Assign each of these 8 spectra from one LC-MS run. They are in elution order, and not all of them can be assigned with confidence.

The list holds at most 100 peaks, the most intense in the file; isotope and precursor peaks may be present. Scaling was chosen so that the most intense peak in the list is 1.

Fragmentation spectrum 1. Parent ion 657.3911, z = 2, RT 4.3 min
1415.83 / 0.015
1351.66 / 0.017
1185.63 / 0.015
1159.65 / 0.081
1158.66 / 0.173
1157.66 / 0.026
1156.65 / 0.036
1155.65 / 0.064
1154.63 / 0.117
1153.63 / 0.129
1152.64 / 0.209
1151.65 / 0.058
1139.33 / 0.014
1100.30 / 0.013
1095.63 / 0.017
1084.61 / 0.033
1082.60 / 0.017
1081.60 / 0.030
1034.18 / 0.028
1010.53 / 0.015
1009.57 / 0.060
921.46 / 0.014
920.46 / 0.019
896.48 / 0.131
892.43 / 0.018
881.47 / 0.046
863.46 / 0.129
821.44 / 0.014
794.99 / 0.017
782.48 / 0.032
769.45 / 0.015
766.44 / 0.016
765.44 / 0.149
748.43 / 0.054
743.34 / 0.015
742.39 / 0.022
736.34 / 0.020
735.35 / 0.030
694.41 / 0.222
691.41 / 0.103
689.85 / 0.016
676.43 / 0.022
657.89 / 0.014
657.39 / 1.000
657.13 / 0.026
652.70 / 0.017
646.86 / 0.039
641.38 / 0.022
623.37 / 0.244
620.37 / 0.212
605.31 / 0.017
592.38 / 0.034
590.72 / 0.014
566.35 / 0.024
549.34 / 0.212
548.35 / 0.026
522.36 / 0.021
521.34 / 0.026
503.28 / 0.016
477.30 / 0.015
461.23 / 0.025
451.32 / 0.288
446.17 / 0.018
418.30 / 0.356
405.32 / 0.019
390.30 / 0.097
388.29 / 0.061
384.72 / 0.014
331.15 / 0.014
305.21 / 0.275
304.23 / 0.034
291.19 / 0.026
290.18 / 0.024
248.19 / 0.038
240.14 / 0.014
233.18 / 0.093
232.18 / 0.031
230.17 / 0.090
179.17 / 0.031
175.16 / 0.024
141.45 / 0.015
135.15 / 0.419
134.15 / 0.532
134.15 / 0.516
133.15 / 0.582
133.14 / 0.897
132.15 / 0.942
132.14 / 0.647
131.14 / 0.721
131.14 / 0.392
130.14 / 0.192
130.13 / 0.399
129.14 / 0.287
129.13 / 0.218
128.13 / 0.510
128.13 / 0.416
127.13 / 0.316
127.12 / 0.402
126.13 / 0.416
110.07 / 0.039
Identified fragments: 126.13 -> reporter, 127.12 -> reporter, 127.13 -> reporter, 128.13 -> reporter, 128.13 -> reporter, 129.13 -> reporter, 129.14 -> reporter, 130.13 -> reporter, 130.14 -> reporter, 131.14 -> reporter, 131.14 -> reporter, 132.14 -> reporter, 132.15 -> reporter, 133.14 -> reporter, 133.15 -> reporter, 134.15 -> reporter, 134.15 -> reporter, 135.15 -> reporter, 305.21 -> whole tag, 390.30 -> a1, 418.30 -> b1, 451.32 -> y1, 521.34 -> a2, 549.34 -> b2, 566.35 -> y2, 592.38 -> a3, 620.37 -> b3, 623.37 -> y3, 657.39 -> precursor^2, 657.89 -> precursor^2 iso1, 691.41 -> b4, 694.41 -> y4, 748.43 -> b5, 765.44 -> y5, 766.44 -> y5 iso1, 863.46 -> b6, 896.48 -> y6
Possible sequences:
1. [+304.2071]-LMAAGDK[+304.2071] - 0.99
Monoisotopic mass: 1312.7670 Da | Precursor neutral mass: 1312.768 Da

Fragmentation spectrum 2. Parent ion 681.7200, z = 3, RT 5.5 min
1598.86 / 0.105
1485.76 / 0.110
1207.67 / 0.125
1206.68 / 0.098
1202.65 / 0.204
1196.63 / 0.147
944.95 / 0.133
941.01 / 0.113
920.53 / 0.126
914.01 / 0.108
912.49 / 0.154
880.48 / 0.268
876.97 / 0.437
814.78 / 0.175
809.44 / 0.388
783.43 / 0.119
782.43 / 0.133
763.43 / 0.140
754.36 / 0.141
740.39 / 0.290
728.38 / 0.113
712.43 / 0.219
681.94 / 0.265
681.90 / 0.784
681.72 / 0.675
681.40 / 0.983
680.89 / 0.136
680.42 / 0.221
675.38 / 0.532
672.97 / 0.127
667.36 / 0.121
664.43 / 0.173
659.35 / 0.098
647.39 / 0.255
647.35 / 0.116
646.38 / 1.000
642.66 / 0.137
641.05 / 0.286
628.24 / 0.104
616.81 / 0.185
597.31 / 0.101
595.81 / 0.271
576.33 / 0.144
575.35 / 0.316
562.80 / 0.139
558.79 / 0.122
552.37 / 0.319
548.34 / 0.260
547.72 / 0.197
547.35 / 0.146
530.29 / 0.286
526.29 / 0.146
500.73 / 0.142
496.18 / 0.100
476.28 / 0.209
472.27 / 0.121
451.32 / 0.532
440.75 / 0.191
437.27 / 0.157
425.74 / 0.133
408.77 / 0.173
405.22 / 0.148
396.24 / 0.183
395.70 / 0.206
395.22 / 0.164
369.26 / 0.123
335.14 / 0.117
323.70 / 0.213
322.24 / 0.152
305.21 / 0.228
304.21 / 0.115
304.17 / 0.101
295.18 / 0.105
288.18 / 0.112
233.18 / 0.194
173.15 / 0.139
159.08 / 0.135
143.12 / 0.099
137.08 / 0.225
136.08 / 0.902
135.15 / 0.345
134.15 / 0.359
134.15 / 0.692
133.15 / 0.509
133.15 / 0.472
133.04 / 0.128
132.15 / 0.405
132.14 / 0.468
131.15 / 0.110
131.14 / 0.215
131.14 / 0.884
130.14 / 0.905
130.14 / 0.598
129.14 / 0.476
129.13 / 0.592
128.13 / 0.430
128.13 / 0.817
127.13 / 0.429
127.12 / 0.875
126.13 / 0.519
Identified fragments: none made
Possible sequences: unidentified
Precursor neutral mass: 2042.138 Da

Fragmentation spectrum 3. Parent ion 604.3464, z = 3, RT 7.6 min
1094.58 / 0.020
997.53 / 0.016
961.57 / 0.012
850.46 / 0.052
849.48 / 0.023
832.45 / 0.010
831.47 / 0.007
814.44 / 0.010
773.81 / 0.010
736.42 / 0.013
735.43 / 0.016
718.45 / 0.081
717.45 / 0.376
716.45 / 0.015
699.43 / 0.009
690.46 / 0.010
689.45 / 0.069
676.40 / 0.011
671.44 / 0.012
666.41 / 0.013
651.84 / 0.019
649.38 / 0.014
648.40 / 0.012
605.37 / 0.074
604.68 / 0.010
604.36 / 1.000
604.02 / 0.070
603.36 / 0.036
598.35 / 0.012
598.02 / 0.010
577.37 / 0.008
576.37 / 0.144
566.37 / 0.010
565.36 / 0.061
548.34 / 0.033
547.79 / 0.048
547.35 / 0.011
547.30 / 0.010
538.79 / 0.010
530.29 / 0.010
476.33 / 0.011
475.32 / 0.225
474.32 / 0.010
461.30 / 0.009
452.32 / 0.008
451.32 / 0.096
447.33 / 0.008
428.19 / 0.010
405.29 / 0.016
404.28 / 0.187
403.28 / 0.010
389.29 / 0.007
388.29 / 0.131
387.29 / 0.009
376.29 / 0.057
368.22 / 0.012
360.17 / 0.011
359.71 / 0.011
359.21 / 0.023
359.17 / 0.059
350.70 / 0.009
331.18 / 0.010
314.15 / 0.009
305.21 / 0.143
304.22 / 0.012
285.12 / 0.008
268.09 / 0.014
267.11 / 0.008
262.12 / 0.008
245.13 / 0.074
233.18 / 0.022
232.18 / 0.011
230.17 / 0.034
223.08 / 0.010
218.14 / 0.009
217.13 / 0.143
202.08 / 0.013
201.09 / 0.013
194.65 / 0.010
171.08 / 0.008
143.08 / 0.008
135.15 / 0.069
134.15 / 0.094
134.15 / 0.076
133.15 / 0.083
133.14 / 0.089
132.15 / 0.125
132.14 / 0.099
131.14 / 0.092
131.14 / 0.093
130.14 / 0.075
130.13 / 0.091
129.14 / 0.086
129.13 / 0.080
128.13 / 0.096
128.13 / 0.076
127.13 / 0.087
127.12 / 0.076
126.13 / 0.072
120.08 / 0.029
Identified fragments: 120.08 -> immonium F, 126.13 -> reporter, 127.12 -> reporter, 127.13 -> reporter, 128.13 -> reporter, 128.13 -> reporter, 129.13 -> reporter, 129.14 -> reporter, 130.13 -> reporter, 130.14 -> reporter, 131.14 -> reporter, 131.14 -> reporter, 132.14 -> reporter, 132.15 -> reporter, 133.14 -> reporter, 133.15 -> reporter, 134.15 -> reporter, 134.15 -> reporter, 135.15 -> reporter, 201.09 -> internal-AE, 217.13 -> internal-PF-CO, 218.14 -> internal-PF-CO iso1, 245.13 -> internal-PF, 305.21 -> whole tag, 368.22 -> y4-H2O^2, 376.29 -> a1, 404.28 -> b1, 405.29 -> b1 iso1, 447.33 -> a2, 451.32 -> y1, 452.32 -> y1 iso1, 475.32 -> b2, 476.33 -> b2 iso1, 538.79 -> y7-H2O^2, 547.35 -> y2-H2O, 547.79 -> y7^2, 548.34 -> y2-NH3, 565.36 -> y2, 566.37 -> y2 iso1, 576.37 -> a3, 577.37 -> a3 iso1, 648.40 -> y3-H2O, 649.38 -> y3-NH3, 666.41 -> y3, 689.45 -> a4, 690.46 -> a4 iso1, 699.43 -> b4-H2O, 717.45 -> b4, 718.45 -> b4 iso1, 735.43 -> y4-H2O, 736.42 -> y4-NH3, 832.45 -> y5-H2O, 850.46 -> y5, 961.57 -> b6, 997.53 -> y6, 1094.58 -> y7
Possible sequences:
1. [+304.2071]-VAEIPFN[-17.0265]STNK[+304.2071] - 0.75
Precursor neutral mass: 1810.017 Da

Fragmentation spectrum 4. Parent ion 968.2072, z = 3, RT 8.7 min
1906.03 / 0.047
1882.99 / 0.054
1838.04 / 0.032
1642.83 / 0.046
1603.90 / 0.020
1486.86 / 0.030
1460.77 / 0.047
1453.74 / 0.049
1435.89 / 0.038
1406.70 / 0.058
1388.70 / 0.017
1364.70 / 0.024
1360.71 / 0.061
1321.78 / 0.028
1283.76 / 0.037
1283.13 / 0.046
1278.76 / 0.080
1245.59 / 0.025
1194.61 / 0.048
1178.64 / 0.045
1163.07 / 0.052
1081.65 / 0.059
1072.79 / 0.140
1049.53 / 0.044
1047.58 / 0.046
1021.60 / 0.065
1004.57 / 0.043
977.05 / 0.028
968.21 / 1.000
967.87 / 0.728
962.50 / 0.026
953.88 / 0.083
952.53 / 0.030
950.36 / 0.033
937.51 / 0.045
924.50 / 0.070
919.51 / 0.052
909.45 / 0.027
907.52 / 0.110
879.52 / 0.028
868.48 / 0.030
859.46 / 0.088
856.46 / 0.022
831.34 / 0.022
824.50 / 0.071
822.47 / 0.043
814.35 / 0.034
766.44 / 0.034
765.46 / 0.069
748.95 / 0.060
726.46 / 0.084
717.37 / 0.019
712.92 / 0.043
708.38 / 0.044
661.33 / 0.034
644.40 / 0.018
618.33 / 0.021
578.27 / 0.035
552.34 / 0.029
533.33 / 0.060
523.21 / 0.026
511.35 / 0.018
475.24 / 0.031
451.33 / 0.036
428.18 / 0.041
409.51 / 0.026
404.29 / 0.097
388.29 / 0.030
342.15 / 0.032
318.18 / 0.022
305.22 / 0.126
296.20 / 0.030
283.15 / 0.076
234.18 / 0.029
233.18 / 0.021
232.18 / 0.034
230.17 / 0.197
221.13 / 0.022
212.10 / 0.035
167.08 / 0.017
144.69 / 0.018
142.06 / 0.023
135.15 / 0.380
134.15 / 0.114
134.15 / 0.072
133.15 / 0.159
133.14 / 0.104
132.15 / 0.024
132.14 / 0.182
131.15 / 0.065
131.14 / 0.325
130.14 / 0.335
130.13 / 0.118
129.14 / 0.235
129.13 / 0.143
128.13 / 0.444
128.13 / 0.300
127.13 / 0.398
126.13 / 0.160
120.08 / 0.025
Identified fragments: 120.08 -> immonium F, 126.13 -> reporter, 127.13 -> reporter, 128.13 -> reporter, 128.13 -> reporter, 129.13 -> reporter, 129.14 -> reporter, 130.13 -> reporter, 130.14 -> reporter, 131.14 -> reporter, 131.15 -> reporter, 132.14 -> reporter, 132.15 -> reporter, 133.14 -> reporter, 133.15 -> reporter, 134.15 -> reporter, 134.15 -> reporter, 135.15 -> reporter, 404.29 -> b1, 533.33 -> b2, 748.95 -> b7^2, 765.46 -> y3, 822.47 -> y4, 919.51 -> y11^2, 937.51 -> y5, 967.87 -> precursor^3, 968.21 -> precursor^3 iso1, 1047.58 -> b6-NH3, 1194.61 -> y8
Possible sequences:
1. [+304.2071]-VEFN[+0.9840]IRK[+304.2071]PNEGADGQWK[+304.2071] as its M+1 isotope - 0.55
2. [+304.2071]-VEFNIRK[+304.2071]PN[+0.9840]EGADGQWK[+304.2071] as its M+1 isotope - 0.35
Precursor neutral mass: 2901.600 Da (M+1 peak)

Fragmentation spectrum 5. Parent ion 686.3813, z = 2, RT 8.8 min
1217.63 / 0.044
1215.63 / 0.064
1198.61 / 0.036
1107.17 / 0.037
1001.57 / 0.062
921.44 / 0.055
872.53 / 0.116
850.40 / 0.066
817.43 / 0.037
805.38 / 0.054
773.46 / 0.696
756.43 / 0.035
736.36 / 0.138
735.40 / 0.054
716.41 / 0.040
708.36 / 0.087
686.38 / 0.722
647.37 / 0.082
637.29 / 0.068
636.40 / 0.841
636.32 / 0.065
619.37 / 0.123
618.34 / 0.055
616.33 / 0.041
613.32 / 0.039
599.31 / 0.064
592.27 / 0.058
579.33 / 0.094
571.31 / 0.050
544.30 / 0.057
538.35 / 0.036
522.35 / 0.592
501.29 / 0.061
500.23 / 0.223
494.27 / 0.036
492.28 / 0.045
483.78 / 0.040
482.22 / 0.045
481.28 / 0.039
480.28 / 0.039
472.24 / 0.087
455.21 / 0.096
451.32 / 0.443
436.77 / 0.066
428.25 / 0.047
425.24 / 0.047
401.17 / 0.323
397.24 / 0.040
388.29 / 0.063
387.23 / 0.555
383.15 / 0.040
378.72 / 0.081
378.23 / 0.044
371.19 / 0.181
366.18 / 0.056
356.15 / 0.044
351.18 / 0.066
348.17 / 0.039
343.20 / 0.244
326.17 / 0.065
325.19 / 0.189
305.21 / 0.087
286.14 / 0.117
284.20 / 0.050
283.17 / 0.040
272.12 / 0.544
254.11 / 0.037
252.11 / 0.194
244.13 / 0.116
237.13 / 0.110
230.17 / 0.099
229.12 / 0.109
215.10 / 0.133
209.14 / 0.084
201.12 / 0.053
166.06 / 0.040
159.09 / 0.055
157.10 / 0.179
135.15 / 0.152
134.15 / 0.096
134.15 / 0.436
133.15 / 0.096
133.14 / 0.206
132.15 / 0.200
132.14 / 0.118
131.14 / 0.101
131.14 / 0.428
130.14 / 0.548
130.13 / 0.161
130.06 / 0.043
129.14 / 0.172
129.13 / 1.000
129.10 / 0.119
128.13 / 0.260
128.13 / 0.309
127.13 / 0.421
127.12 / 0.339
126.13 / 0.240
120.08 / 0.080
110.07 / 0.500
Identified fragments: 126.13 -> reporter, 127.12 -> reporter, 127.13 -> reporter, 128.13 -> reporter, 128.13 -> reporter, 129.13 -> reporter, 129.14 -> reporter, 130.13 -> reporter, 130.14 -> reporter, 131.14 -> reporter, 131.14 -> reporter, 132.14 -> reporter, 132.15 -> reporter, 133.14 -> reporter, 133.15 -> reporter, 134.15 -> reporter, 134.15 -> reporter, 135.15 -> reporter, 272.12 -> internal-GDV, 305.21 -> whole tag, 451.32 -> y1, 494.27 -> a2, 522.35 -> y2, 619.37 -> y3-NH3, 636.40 -> y3, 637.29 -> b3, 686.38 -> precursor^2, 708.36 -> a4, 736.36 -> b4, 850.40 -> b5, 921.44 -> b6
Possible sequences:
1. [+304.2071]-C[+57.0215]GDVNAK[+304.2071] - 0.90
Monoisotopic mass: 1370.7473 Da | Precursor neutral mass: 1370.748 Da

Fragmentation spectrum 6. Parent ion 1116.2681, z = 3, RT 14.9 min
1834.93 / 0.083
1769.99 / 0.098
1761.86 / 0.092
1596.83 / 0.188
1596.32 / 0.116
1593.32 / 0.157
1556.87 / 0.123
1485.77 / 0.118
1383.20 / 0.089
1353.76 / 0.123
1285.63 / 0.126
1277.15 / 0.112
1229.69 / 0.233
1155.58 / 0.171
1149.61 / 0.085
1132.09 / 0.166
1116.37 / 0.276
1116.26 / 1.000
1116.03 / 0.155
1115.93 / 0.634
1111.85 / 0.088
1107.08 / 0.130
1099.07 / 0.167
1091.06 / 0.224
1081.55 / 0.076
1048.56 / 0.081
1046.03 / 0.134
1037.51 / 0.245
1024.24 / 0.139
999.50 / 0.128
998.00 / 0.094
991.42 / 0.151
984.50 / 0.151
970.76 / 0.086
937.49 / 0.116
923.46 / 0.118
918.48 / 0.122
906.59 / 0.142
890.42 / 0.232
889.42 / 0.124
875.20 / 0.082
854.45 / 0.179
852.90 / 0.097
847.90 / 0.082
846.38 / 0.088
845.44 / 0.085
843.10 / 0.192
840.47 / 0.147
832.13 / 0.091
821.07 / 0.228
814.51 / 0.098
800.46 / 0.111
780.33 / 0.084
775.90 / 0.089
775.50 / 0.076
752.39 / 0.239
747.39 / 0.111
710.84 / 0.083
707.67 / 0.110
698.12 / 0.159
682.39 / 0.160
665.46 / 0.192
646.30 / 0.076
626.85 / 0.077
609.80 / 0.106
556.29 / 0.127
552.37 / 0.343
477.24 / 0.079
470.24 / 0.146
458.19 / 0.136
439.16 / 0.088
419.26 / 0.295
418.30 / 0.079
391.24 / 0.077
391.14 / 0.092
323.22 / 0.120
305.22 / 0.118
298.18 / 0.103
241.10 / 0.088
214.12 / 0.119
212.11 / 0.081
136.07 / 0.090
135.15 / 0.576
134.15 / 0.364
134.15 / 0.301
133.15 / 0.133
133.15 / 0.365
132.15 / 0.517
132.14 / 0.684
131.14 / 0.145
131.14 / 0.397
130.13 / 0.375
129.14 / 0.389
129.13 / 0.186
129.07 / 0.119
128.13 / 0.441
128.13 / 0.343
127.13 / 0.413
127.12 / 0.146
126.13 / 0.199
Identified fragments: 126.13 -> reporter, 127.12 -> reporter, 127.13 -> reporter, 128.13 -> reporter, 128.13 -> reporter, 129.13 -> reporter, 129.14 -> reporter, 130.13 -> reporter, 131.14 -> reporter, 131.14 -> reporter, 132.14 -> reporter, 132.15 -> reporter, 133.15 -> reporter, 133.15 -> reporter, 134.15 -> reporter, 134.15 -> reporter, 135.15 -> reporter, 419.26 -> b1, 552.37 -> y2, 665.46 -> y3, 747.39 -> b8^2, 775.50 -> y4-H2O, 845.44 -> b10-H2O^2, 854.45 -> b10^2, 889.42 -> b5, 890.42 -> b5 iso1, 906.59 -> y5, 918.48 -> b11^2, 1046.03 -> b13-H2O^2, 1115.93 -> precursor^3, 1116.26 -> precursor^3 iso1, 1277.15 -> b17^2
Possible sequences:
1. [+304.2071]-NPEEDGK[+304.2071]DTLQC[+57.0215]IAEMLQITK[+304.2071] as its M+1 isotope - 0.99
Monoisotopic mass: 3344.7778 Da | Precursor neutral mass: 3345.782 Da (M+1 peak)

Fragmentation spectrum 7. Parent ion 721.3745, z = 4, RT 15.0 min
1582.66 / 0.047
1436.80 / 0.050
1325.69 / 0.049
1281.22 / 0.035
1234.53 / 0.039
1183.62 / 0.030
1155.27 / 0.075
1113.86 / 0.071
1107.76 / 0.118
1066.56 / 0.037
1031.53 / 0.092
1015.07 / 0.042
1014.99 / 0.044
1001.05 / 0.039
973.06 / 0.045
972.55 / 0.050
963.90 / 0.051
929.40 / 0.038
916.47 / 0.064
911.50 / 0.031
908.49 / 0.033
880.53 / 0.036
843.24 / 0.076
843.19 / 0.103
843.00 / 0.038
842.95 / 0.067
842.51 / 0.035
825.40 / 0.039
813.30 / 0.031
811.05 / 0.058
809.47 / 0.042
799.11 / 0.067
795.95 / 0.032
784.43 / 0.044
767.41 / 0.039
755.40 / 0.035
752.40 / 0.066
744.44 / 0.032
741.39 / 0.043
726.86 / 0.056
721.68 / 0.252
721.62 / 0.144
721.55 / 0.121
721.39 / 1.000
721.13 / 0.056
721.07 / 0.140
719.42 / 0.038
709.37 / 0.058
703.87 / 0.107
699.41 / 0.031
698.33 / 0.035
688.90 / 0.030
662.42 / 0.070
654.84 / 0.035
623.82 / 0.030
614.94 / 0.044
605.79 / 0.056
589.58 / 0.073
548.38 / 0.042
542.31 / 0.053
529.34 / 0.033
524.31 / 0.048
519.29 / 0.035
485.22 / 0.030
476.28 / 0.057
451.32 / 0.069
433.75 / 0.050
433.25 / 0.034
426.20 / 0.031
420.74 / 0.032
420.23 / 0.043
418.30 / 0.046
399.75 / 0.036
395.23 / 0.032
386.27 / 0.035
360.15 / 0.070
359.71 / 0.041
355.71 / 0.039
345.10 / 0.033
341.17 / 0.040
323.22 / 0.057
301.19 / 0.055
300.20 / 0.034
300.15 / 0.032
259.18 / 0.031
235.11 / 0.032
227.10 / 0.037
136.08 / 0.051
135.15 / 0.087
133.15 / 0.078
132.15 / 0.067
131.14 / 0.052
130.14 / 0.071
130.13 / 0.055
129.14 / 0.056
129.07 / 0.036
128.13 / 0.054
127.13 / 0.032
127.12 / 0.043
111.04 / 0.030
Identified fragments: none made
Possible sequences: unidentified
Precursor neutral mass: 2881.469 Da

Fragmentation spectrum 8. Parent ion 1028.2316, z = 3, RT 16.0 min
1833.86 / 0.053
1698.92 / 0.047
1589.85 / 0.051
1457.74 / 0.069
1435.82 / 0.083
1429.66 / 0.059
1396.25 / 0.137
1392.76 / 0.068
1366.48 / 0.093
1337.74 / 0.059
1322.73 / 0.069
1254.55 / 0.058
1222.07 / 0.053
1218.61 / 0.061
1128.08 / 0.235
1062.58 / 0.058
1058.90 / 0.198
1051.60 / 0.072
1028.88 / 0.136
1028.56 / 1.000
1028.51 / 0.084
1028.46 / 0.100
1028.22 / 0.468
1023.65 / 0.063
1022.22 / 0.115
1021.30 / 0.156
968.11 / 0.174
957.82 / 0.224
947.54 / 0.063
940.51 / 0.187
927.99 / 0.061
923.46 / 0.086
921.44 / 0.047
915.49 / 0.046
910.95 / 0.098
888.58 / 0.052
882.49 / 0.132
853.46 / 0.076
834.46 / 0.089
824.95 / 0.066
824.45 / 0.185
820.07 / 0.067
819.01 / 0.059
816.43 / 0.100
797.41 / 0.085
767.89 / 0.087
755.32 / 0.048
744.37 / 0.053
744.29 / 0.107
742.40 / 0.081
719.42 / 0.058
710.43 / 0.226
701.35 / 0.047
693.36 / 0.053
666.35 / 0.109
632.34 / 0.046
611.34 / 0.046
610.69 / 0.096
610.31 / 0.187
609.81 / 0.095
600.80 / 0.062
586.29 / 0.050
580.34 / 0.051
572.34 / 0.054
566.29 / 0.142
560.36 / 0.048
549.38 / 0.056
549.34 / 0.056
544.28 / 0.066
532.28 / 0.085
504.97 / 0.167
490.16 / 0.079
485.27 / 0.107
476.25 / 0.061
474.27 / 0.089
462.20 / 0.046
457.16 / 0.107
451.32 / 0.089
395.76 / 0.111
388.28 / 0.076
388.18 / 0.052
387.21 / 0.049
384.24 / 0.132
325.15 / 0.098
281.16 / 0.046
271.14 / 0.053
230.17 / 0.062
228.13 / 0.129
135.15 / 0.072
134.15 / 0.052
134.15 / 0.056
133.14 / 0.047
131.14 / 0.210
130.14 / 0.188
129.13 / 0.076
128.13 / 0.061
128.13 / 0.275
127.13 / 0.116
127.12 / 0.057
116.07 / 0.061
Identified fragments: 127.12 -> reporter, 127.13 -> reporter, 128.13 -> reporter, 128.13 -> reporter, 129.13 -> reporter, 130.14 -> reporter, 131.14 -> reporter, 133.14 -> reporter, 134.15 -> reporter, 134.15 -> reporter, 135.15 -> reporter, 451.32 -> y1, 710.43 -> y4, 719.42 -> b4, 816.43 -> b5-H2O, 834.46 -> b5, 882.49 -> y6, 947.54 -> b6, 1022.22 -> precursor-H2O^3, 1062.58 -> b7, 1218.61 -> b9-H2O, 1435.82 -> y12
Possible sequences:
1. [+304.2071]-LVSDDLDSSLANLVGNLGIGN[+0.9840]GTTK[+304.2071] - 0.85
Monoisotopic mass: 3081.6691 Da | Precursor neutral mass: 3081.673 Da

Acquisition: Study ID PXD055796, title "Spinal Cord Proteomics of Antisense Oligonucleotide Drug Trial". The biological source of the sample is Homo sapiens. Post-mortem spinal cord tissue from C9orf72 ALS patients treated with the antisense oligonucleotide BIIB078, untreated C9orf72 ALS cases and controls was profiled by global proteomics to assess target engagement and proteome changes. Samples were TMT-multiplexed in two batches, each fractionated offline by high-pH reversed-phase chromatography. Conditions of this sample: run type: fraction series; material: spinal cord tissue; extract: high-pH reversed-phase peptide fraction; fraction: 06. Digestion enzyme: trypsin. Mass spectrometer: Orbitrap Astral. Fragmentation method: HCD.